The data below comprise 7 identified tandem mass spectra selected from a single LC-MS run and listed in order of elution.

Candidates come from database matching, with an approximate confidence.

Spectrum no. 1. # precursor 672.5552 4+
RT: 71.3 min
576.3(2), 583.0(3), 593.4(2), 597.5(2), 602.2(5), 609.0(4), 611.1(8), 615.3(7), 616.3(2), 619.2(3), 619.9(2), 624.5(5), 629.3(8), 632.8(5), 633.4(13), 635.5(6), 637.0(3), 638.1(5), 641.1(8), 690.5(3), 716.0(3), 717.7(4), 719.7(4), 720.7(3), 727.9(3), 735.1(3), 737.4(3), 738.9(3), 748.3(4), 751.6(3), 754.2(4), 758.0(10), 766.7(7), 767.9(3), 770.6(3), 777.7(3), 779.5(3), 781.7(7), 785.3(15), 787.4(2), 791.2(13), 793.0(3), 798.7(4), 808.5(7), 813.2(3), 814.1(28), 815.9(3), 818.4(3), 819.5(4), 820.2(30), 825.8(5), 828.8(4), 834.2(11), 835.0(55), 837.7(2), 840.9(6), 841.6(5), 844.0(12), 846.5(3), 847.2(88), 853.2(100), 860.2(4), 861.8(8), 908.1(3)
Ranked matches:
#1 DAGM[+15.9949]NIVRM[+15.9949]NFSHGSYEYHQSVI (0.85)
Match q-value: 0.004 | Observed mass: 2686.192 Da | Order not shown by the fragments: D1-I23
Fragment annotation: no assignments

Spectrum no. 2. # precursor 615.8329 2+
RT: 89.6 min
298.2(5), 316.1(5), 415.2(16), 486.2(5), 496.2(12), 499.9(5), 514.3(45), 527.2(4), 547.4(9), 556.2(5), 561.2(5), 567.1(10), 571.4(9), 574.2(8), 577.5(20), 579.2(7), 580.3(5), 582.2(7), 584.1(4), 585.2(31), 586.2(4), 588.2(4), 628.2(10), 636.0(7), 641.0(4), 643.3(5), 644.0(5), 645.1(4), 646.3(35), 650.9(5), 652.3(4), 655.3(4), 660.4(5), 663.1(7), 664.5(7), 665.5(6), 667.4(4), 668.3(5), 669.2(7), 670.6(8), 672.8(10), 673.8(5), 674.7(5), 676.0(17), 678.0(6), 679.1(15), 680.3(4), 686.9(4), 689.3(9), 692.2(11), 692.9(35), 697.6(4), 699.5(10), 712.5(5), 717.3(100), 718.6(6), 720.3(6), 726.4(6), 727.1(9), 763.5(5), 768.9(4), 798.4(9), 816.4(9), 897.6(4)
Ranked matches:
#1 DSIVVAPSQTLT (0.90)
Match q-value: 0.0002 | Observed mass: 1229.651 Da | Order not shown by the fragments: D1-V4, P7-T12
Fragment annotation:
298.2(5) "?", 316.1(5) "?", 415.2(16) "b4", 486.2(5) "a5", 496.2(12) "b5-H2O", 499.9(5) "?", 514.3(45) "b5", 527.2(4) "?", 547.4(9) "?", 556.2(5) "?", 561.2(5) "?", 567.1(10) "?", 571.4(9) "?", 574.2(8) "?", 577.5(20) "?", 579.2(7) "?", 580.3(5) "?", 582.2(7) "?", 584.1(4) "?", 585.2(31) "b6", 586.2(4) "b6 M+1", 588.2(4) "?", 628.2(10) "y6-H2O", 636.0(7) "?", 641.0(4) "?", 643.3(5) "?", 644.0(5) "?", 645.1(4) "?", 646.3(35) "y6", 650.9(5) "?", 652.3(4) "?", 655.3(4) "?", 660.4(5) "?", 663.1(7) "?", 664.5(7) "?", 665.5(6) "?", 667.4(4) "?", 668.3(5) "?", 669.2(7) "?", 670.6(8) "?", 672.8(10) "?", 673.8(5) "?", 674.7(5) "?", 676.0(17) "?", 678.0(6) "?", 679.1(15) "?", 680.3(4) "?", 686.9(4) "?", 689.3(9) "?", 692.2(11) "?", 692.9(35) "?", 697.6(4) "?", 699.5(10) "?", 712.5(5) "?", 717.3(100) "y7", 718.6(6) "?", 720.3(6) "?", 726.4(6) "?", 727.1(9) "?", 763.5(5) "?", 768.9(4) "?", 798.4(9) "y8-H2O", 816.4(9) "y8", 897.6(4) "?"

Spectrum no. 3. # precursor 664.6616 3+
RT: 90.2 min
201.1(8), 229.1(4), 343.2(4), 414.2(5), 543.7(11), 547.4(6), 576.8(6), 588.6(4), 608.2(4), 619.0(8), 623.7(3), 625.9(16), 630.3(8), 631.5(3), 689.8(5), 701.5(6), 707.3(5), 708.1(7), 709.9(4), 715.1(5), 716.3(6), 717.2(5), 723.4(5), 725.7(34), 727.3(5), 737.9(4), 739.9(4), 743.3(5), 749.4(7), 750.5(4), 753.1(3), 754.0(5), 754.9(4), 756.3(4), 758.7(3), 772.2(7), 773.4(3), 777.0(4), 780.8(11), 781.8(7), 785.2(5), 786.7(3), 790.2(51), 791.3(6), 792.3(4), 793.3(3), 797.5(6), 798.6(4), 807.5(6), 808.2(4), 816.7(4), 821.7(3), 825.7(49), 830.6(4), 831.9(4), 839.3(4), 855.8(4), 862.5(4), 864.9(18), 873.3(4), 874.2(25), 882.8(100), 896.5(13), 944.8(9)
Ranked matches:
#1 DLNAEEAYSHLTTPVFGK (0.99)
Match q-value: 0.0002 | Observed mass: 1990.963 Da | Order not shown by the fragments: D1-L2, E6-A7, S9-H10, P14-K18
Fragment annotation:
201.1(8) "a2", 229.1(4) "b2", 343.2(4) "b3", 414.2(5) "b4", 543.7(11) "y10^2+", 547.4(6) "y5", 576.8(6) "?", 588.6(4) "?", 608.2(4) "?", 619.0(8) "?", 623.7(3) "?", 625.9(16) "?", 630.3(8) "?", 631.5(3) "?", 689.8(5) "?", 701.5(6) "?", 707.3(5) "?", 708.1(7) "?", 709.9(4) "?", 715.1(5) "?", 716.3(6) "?", 717.2(5) "?", 723.4(5) "?", 725.7(34) "y13^2+", 727.3(5) "?", 737.9(4) "?", 739.9(4) "?", 743.3(5) "b7", 749.4(7) "y7", 750.5(4) "y7 M+1", 753.1(3) "?", 754.0(5) "?", 754.9(4) "?", 756.3(4) "?", 758.7(3) "?", 772.2(7) "?", 773.4(3) "?", 777.0(4) "?", 780.8(11) "?", 781.8(7) "?", 785.2(5) "?", 786.7(3) "?", 790.2(51) "y14^2+", 791.3(6) "?", 792.3(4) "?", 793.3(3) "?", 797.5(6) "?", 798.6(4) "?", 807.5(6) "?", 808.2(4) "?", 816.7(4) "?", 821.7(3) "?", 825.7(49) "y15^2+", 830.6(4) "?", 831.9(4) "?", 839.3(4) "?", 855.8(4) "?", 862.5(4) "y8", 864.9(18) "?", 873.3(4) "?", 874.2(25) "?", 882.8(100) "y16^2+", 896.5(13) "?", 944.8(9) "?"

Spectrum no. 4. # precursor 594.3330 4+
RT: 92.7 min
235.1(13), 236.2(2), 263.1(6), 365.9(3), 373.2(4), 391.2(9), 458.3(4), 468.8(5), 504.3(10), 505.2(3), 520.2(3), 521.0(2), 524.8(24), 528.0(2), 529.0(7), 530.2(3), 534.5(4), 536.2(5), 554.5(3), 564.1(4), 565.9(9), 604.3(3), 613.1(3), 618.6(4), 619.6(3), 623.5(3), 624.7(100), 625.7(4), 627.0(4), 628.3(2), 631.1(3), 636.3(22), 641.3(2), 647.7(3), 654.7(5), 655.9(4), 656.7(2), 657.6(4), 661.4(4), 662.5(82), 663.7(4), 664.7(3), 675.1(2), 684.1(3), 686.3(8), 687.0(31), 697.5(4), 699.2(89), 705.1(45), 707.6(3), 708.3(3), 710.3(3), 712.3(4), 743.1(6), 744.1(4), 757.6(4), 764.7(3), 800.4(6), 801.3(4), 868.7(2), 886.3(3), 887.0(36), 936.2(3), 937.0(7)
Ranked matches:
#1 DFQIVGDDLTVTNVKRLRTAI (0.90)
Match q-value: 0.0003 | Observed mass: 2373.303 Da | Order not shown by the fragments: D1-F2, G6-T10, V11-I21
Fragment annotation:
235.1(13) "a2", 236.2(2) "?", 263.1(6) "b2", 365.9(3) "?", 373.2(4) "?", 391.2(9) "b3", 458.3(4) "?", 468.8(5) "?", 504.3(10) "b4", 505.2(3) "b4 M+1", 520.2(3) "?", 521.0(2) "?", 524.8(24) "?", 528.0(2) "?", 529.0(7) "?", 530.2(3) "?", 534.5(4) "?", 536.2(5) "?", 554.5(3) "?", 564.1(4) "?", 565.9(9) "?", 604.3(3) "?", 613.1(3) "?", 618.6(4) "?", 619.6(3) "?", 623.5(3) "?", 624.7(100) "y17^3+", 625.7(4) "?", 627.0(4) "?", 628.3(2) "?", 631.1(3) "?", 636.3(22) "y11^2+", 641.3(2) "?", 647.7(3) "?", 654.7(5) "?", 655.9(4) "?", 656.7(2) "?", 657.6(4) "?", 661.4(4) "?", 662.5(82) "y18^3+", 663.7(4) "?", 664.7(3) "?", 675.1(2) "?", 684.1(3) "?", 686.3(8) "?", 687.0(31) "?", 697.5(4) "?", 699.2(89) "?", 705.1(45) "y19^3+", 707.6(3) "?", 708.3(3) "?", 710.3(3) "?", 712.3(4) "?", 743.1(6) "?", 744.1(4) "?", 757.6(4) "?", 764.7(3) "?", 800.4(6) "?", 801.3(4) "?", 868.7(2) "?", 886.3(3) "?", 887.0(36) "y16^2+", 936.2(3) "?", 937.0(7) "?"

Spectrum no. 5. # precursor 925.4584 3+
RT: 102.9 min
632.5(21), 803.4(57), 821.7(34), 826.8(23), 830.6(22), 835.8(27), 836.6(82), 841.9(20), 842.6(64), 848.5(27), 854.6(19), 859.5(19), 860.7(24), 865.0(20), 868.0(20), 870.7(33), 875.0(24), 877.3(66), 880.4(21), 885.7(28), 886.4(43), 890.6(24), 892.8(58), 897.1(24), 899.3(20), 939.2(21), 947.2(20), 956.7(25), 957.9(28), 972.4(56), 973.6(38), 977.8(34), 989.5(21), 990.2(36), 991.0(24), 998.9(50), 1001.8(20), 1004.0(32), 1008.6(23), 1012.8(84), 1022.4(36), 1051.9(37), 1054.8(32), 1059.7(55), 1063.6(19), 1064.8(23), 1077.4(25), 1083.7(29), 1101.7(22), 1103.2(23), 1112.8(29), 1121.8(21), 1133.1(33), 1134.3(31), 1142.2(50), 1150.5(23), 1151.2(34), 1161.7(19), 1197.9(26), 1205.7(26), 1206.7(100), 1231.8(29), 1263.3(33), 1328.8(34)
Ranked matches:
#1 DEVDDERLKAEFSAFGTITSAKIMT (0.90)
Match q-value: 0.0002 | Observed mass: 2773.353 Da | Order not shown by the fragments: D1-R7, K9-A14, G16-I18, T19-A21, K22-T25
Fragment annotation:
632.5(21) "?", 803.4(57) "b14^2+", 821.7(34) "?", 826.8(23) "?", 830.6(22) "?", 835.8(27) "?", 836.6(82) "?", 841.9(20) "?", 842.6(64) "?", 848.5(27) "?", 854.6(19) "?", 859.5(19) "b7", 860.7(24) "?", 865.0(20) "?", 868.0(20) "b15-H2O^2+", 870.7(33) "?", 875.0(24) "?", 877.3(66) "b15^2+", 880.4(21) "?", 885.7(28) "?", 886.4(43) "?", 890.6(24) "?", 892.8(58) "?", 897.1(24) "?", 899.3(20) "?", 939.2(21) "?", 947.2(20) "?", 956.7(25) "?", 957.9(28) "?", 972.4(56) "b8", 973.6(38) "b8 M+1", 977.8(34) "?", 989.5(21) "?", 990.2(36) "?", 991.0(24) "?", 998.9(50) "?", 1001.8(20) "?", 1004.0(32) "?", 1008.6(23) "?", 1012.8(84) "b18^2+", 1022.4(36) "y10", 1051.9(37) "?", 1054.8(32) "?", 1059.7(55) "?", 1063.6(19) "?", 1064.8(23) "?", 1077.4(25) "?", 1083.7(29) "?", 1101.7(22) "?", 1103.2(23) "?", 1112.8(29) "?", 1121.8(21) "?", 1133.1(33) "?", 1134.3(31) "?", 1142.2(50) "b21^2+", 1150.5(23) "?", 1151.2(34) "?", 1161.7(19) "?", 1197.9(26) "?", 1205.7(26) "?", 1206.7(100) "?", 1231.8(29) "?", 1263.3(33) "?", 1328.8(34) "?"

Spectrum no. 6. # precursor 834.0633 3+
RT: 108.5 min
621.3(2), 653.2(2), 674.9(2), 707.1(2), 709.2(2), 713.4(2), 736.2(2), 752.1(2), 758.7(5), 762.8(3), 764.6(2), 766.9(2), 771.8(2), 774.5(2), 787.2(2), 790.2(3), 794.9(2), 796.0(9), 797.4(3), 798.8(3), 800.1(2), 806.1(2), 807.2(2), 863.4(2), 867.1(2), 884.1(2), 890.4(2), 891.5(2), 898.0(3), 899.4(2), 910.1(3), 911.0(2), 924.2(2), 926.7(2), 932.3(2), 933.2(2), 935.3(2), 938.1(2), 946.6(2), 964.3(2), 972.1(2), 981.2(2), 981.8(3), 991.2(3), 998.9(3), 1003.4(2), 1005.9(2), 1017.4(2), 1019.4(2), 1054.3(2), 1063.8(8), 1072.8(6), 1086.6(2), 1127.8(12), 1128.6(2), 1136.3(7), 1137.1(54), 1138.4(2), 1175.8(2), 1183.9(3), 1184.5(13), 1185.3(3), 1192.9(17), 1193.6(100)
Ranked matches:
#1 DFEQELQTAAQSSSLEKSYELP (0.90)
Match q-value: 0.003 | Observed mass: 2499.168 Da | Order not shown by the fragments: D1-P22
Fragment annotation:
621.3(2) "?", 653.2(2) "?", 674.9(2) "?", 707.1(2) "?", 709.2(2) "?", 713.4(2) "?", 736.2(2) "?", 752.1(2) "?", 758.7(5) "?", 762.8(3) "?", 764.6(2) "?", 766.9(2) "?", 771.8(2) "?", 774.5(2) "?", 787.2(2) "?", 790.2(3) "?", 794.9(2) "?", 796.0(9) "?", 797.4(3) "?", 798.8(3) "?", 800.1(2) "?", 806.1(2) "?", 807.2(2) "?", 863.4(2) "?", 867.1(2) "?", 884.1(2) "?", 890.4(2) "?", 891.5(2) "?", 898.0(3) "?", 899.4(2) "?", 910.1(3) "?", 911.0(2) "?", 924.2(2) "?", 926.7(2) "?", 932.3(2) "?", 933.2(2) "?", 935.3(2) "?", 938.1(2) "?", 946.6(2) "?", 964.3(2) "?", 972.1(2) "?", 981.2(2) "?", 981.8(3) "?", 991.2(3) "?", 998.9(3) "?", 1003.4(2) "?", 1005.9(2) "?", 1017.4(2) "?", 1019.4(2) "?", 1054.3(2) "?", 1063.8(8) "?", 1072.8(6) "?", 1086.6(2) "?", 1127.8(12) "b20-H2O^2+", 1128.6(2) "?", 1136.3(7) "?", 1137.1(54) "?", 1138.4(2) "?", 1175.8(2) "?", 1183.9(3) "?", 1184.5(13) "?", 1185.3(3) "?", 1192.9(17) "y21^2+ or b21^2+", 1193.6(100) "?"

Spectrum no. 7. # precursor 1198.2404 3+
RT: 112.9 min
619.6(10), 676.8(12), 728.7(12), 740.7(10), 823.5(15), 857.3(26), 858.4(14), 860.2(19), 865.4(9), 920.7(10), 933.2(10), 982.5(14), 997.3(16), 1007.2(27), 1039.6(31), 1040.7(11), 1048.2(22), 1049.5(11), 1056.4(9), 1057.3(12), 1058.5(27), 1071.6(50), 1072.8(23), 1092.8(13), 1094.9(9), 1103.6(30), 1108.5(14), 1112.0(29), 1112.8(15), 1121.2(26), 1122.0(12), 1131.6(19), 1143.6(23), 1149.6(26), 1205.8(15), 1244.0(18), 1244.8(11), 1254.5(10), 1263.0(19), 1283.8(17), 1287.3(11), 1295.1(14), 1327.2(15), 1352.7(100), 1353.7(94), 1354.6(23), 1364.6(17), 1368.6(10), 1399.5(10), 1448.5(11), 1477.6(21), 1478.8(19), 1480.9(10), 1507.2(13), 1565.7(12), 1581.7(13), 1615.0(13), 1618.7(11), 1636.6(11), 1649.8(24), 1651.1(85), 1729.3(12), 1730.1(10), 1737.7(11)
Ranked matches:
#1 DSTSFSFTHPSGLLSATQFTQPALTLM[+15.9949]EKSAFE (0.90)
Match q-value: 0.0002 | Observed mass: 3591.699 Da | Order not shown by the fragments: D1-P10, S11-L13, S15-Q18, P22-L24, T25-L26, M27-E28, K29-A31, F32-E33
Fragment annotation:
619.6(10) "?", 676.8(12) "y12^2+", 728.7(12) "?", 740.7(10) "?", 823.5(15) "?", 857.3(26) "y7", 858.4(14) "y7 M+1", 860.2(19) "?", 865.4(9) "?", 920.7(10) "?", 933.2(10) "b18^2+", 982.5(14) "?", 997.3(16) "?", 1007.2(27) "?", 1039.6(31) "?", 1040.7(11) "?", 1048.2(22) "?", 1049.5(11) "?", 1056.4(9) "?", 1057.3(12) "b20^2+", 1058.5(27) "y19^2+", 1071.6(50) "y9", 1072.8(23) "?", 1092.8(13) "?", 1094.9(9) "?", 1103.6(30) "?", 1108.5(14) "?", 1112.0(29) "b21-H2O^2+", 1112.8(15) "?", 1121.2(26) "b21^2+", 1122.0(12) "?", 1131.6(19) "?", 1143.6(23) "?", 1149.6(26) "?", 1205.8(15) "?", 1244.0(18) "y23^2+", 1244.8(11) "?", 1254.5(10) "?", 1263.0(19) "?", 1283.8(17) "?", 1287.3(11) "?", 1295.1(14) "?", 1327.2(15) "?", 1352.7(100) "y12", 1353.7(94) "y12 M+1", 1354.6(23) "?", 1364.6(17) "b13", 1368.6(10) "b26^2+", 1399.5(10) "?", 1448.5(11) "?", 1477.6(21) "b14", 1478.8(19) "?", 1480.9(10) "y13", 1507.2(13) "b28^2+", 1565.7(12) "?", 1581.7(13) "y14", 1615.0(13) "?", 1618.7(11) "?", 1636.6(11) "?", 1649.8(24) "b31^2+", 1651.1(85) "?", 1729.3(12) "?", 1730.1(10) "?", 1737.7(11) "?"

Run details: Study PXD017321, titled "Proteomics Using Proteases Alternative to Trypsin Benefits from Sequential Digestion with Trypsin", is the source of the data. The analysed material came from Schizosaccharomyces pombe OY26. The sample: strain: oy26; material: whole cell lysate; extract: in-gel digest with AspN. Digestion protease: Asp-N. Fragmentation was carried out by CID, with LTQ Orbitrap Elite as the instrument. Fragment m/z values are accurate only to about 0.5.